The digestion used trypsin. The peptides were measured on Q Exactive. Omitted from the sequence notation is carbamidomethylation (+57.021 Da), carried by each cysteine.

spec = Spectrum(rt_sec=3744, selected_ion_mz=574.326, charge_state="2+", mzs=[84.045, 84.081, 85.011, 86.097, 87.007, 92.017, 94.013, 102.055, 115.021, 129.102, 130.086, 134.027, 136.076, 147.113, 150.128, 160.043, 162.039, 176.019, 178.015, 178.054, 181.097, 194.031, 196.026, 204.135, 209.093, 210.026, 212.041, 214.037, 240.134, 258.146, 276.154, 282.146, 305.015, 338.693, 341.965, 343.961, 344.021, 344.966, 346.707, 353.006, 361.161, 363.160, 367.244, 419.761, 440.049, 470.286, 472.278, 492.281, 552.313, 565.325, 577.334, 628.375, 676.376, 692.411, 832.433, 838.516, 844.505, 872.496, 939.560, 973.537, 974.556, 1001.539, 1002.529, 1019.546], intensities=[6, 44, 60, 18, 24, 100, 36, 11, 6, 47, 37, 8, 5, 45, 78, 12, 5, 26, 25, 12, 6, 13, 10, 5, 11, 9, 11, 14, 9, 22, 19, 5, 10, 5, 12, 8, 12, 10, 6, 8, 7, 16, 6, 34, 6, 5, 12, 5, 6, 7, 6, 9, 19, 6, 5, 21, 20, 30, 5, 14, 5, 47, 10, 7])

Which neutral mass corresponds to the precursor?
1146.637 Da, obtained as 2 × (m/z − 1.00728).

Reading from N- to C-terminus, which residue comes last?
K = lysine.

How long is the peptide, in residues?
10 residues long.

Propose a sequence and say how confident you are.
[Gln->pyro-Glu]-QPTPLRPVEK
ID confidence: very strong

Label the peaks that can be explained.
147.113 = y1; 276.154 = y2; 472.278 = y4; 628.375 = y5; 838.516 = y7; 419.761 = y7 2+; 939.560 = y8; 470.286 = y8 2+; 209.093 = b2; 676.376 = b6; 338.693 = b6 2+; 872.496 = b8; 1001.539 = b9; 129.102 = y1-H2O; 130.086 = y1-NH3; 258.146 = y2-H2O; 84.045 = a1; 181.097 = a2; 282.146 = a3; 844.505 = a8; 565.325 = precursor-H2O 2+; 367.244 = int. PLR; 692.411 = int. PLRPVE; 84.081 = immonium K-NH3; 86.097 = immonium L/I; 102.055 = immonium E

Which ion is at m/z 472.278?
The peak at m/z 472.278 belongs to y4, i.e. the last 4 residues (PVEK), charge 1+.

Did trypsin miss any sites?
Missed sites: 0.